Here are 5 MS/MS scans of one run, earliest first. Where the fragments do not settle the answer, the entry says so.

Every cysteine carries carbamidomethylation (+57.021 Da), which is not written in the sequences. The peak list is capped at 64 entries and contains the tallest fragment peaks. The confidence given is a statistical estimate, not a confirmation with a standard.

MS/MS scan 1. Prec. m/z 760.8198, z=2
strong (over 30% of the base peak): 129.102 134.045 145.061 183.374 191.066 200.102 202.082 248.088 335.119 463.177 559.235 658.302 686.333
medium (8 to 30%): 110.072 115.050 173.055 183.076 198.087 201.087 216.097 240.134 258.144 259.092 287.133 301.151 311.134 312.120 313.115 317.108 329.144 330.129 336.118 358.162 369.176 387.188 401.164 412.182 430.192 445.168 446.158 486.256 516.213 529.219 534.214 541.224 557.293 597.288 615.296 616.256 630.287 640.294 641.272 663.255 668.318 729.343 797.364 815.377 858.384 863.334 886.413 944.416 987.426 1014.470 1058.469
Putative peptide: [Carbamyl]-EKEEVAEEAQSGGD (prob. 85%); alternatively EK[Carbamyl]EEVAEEAQSGGD (prob. 15%)
The doubt is over which residue is modified.
Peak identities, assuming the first: 115.050 = int GG | 134.045 = y1 | 145.061 = a1 | 173.055 = b1 | 183.076 = int AE-18 | 191.066 = y2 | 198.087 = int QS-18 | 200.102 = int AQ | 201.087 = int AE | 202.082 = int SGG | 216.097 = int QS | 240.134 = int KE-18 | 248.088 = y3 | 258.144 = int KE | 259.092 = int EE | 287.133 = int AQS | 301.151 = b2 | 311.134 = int EAQ-18 | 312.120 = int AEE-18 | 317.108 = y4-18 | 329.144 = int EAQ | 330.129 = int AEE | 335.119 = y4 | 358.162 = int EEV | 369.176 = int KEE-18 | 387.188 = int KEE | 401.164 = int AEEA | 412.182 = b3-18 | 430.192 = b3 | 445.168 = y5-18 | 463.177 = y5 | 486.256 = int KEEV | 534.214 = y6 | 541.224 = b4-18 | 559.235 = b4 | 640.294 = b5-18 | 641.272 = b5-17 | 658.302 = b5 | 663.255 = y7 | 729.343 = b6 | 858.384 = b7 | 863.334 = y9 | 987.426 = b8 | 1058.469 = b9

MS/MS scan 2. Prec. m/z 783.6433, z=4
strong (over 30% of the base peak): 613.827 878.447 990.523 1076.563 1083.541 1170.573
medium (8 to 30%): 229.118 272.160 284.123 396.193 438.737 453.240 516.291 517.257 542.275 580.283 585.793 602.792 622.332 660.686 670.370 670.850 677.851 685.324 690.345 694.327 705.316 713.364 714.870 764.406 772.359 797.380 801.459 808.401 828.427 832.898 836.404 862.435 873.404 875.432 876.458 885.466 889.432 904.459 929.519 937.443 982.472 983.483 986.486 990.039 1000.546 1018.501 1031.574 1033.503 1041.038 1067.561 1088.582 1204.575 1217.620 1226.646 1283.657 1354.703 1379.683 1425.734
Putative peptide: AIPRNPDGGPLESSSDLAALSPLTSSGHQEQ (prob. 60%)
Peak identities: 764.406 = b7 | 797.380 = b16^2+ | 878.447 = b9 | 889.432 = b18^2+ | 1088.582 = b11 | 1217.620 = b12

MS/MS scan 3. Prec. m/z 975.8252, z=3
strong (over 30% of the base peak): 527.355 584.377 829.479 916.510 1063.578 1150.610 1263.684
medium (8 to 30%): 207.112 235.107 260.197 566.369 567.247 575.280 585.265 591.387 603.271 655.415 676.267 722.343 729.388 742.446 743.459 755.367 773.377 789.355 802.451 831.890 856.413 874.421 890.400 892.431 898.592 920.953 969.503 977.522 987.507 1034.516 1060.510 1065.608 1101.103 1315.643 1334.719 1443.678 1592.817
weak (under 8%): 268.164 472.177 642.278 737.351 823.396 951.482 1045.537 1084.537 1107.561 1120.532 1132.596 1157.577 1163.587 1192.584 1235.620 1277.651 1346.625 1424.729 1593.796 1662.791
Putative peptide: GSSSGGGIGLTLGGTMGSNALSFSSSAGPGLLK (prob. 99%)
Peak identities: 207.112 = int SF-28 | 235.107 = int SF | 260.197 = y2 | 268.164 = int PGL | 472.177 = b7-18 | 527.355 = y5 | 575.280 = a8 | 584.377 = y6 | 585.265 = b8-18 | 603.271 = b8 | 642.278 = b9-18 | 655.415 = y7 | 742.446 = y8 | 755.367 = b10-18 | 773.377 = b10 | 829.479 = y9 | 856.413 = b11-18 | 874.421 = b11 | 916.510 = y10 | 969.503 = b12-18 | 987.507 = b12 | 1063.578 = y11 | 1132.596 = y12-18 | 1150.610 = y12 | 1263.684 = y13 | 1315.643 = b16-18 | 1334.719 = y14 | 1592.817 = y17 | 1662.791 = b20

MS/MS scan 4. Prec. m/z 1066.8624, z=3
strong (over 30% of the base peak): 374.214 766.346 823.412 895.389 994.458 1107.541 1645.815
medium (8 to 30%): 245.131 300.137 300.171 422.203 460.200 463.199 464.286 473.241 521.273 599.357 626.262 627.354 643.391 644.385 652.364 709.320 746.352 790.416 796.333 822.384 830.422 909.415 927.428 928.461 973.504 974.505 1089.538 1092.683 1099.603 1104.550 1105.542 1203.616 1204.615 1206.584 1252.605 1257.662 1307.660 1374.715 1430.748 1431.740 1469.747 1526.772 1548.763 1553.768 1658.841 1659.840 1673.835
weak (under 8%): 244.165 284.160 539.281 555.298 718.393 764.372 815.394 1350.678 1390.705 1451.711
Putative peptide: STIPMAYYPVGPIYPPGSTVLVEGGYDAGAR (prob. 90%)
Peak identities: 284.160 = b3-18 | 300.137 = int PMA | 374.214 = y4 | 463.199 = int PMAY | 464.286 = int PVGPI | 539.281 = int PPGSTV | 626.262 = int PMAYY | 709.320 = y7 | 746.352 = b7-18 | 766.346 = y8 | 823.412 = y17^2+ | 895.389 = y9 | 909.415 = b8-18 | 927.428 = b8 | 994.458 = y10 | 1089.538 = y11-18 | 1105.542 = b10-18 | 1107.541 = y11 | 1307.660 = y13 | 1390.705 = b13 | 1451.711 = y15 | 1548.763 = y16 | 1553.768 = b14 | 1645.815 = y17

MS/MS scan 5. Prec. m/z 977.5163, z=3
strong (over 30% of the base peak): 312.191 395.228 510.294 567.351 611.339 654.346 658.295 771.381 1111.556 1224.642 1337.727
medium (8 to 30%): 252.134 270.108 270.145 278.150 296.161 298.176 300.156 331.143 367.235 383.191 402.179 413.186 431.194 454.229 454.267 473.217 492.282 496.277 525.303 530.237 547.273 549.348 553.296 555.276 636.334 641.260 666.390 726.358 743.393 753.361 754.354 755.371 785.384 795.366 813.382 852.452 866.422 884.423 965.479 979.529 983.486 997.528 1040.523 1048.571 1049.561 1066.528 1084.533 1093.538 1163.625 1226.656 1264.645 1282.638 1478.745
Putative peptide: AMQAAGQIPATALLPTMTPDGLAVTPTPVP (prob. 90%)
Peak identities: 252.134 = int PAT-18 | 270.108 = int PDG | 270.145 = int PAT | 278.150 = int PTP-18 | 296.161 = int PTP | 298.176 = int VTP | 300.156 = int TPT | 312.191 = y3 | 331.143 = b3 | 383.191 = int PDGL | 395.228 = y4-18 | 402.179 = b4 | 431.194 = int PTMT | 454.229 = int PDGLA | 454.267 = int PATAL | 473.217 = b5 | 492.282 = y5-18 | 510.294 = y5 | 530.237 = b6 | 553.296 = int PDGLAV | 567.351 = int PATALL | 611.339 = y6 | 658.295 = b7 | 753.361 = b8-18 | 754.354 = b8-17 | 771.381 = b8 | 1040.523 = b11 | 1048.571 = y11-18 | 1093.538 = b12-18 | 1111.556 = b12 | 1163.625 = y12 | 1224.642 = b13 | 1337.727 = b14 | 1478.745 = y15-18

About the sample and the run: The sample derives from Homo sapiens. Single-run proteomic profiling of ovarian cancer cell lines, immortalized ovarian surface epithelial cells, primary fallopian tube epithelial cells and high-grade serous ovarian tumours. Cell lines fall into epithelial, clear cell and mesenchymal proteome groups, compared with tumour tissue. Sample details: material: high-grade serous ovarian tumour tissue; clinical group: high-grade serous ovarian cancer. Fragmentation = HCD.